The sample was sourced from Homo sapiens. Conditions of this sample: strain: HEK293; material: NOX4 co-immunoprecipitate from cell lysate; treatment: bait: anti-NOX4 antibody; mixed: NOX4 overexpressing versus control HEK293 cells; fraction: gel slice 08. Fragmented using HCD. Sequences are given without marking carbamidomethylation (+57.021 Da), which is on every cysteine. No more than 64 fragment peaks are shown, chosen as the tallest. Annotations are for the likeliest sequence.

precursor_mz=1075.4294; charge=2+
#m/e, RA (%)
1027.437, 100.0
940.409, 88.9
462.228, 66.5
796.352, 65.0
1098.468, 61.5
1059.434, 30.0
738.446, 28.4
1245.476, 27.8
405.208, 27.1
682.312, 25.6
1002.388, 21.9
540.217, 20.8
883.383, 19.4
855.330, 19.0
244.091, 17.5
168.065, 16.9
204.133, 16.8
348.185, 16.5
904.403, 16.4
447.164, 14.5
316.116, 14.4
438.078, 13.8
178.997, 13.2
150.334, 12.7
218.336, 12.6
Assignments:
| m/z | ion |
|---|---|
| 204.133 | y2+ |
| 348.185 | y4+ |
| 405.208 | y5+ |
| 462.228 | y6+ |
| 682.312 | y8+ |
| 796.352 | y10+ |
| 883.383 | y11+ |
| 940.409 | y12+ |
| 1027.437 | y13+ |
| 1098.468 | y14+ |
| 316.116 | b3+ |
| 244.091 | int. GGE |
Peptide candidates:
* (ac)-ESGGSYGGGEEASGSGGGYGGGSGK, fairly confident, 90%
Chemical formula: C85H124N26O40 | Calculated monoisotopic mass: 2148.8468 Da | Bonds covered: 11 of 24 | From protein: Keratin, type I cytoskeletal 9 (KRT9, P35527) | Position in protein: 595-619 | Taxon: Homo sapiens | Neutral mass: 2148.844 Da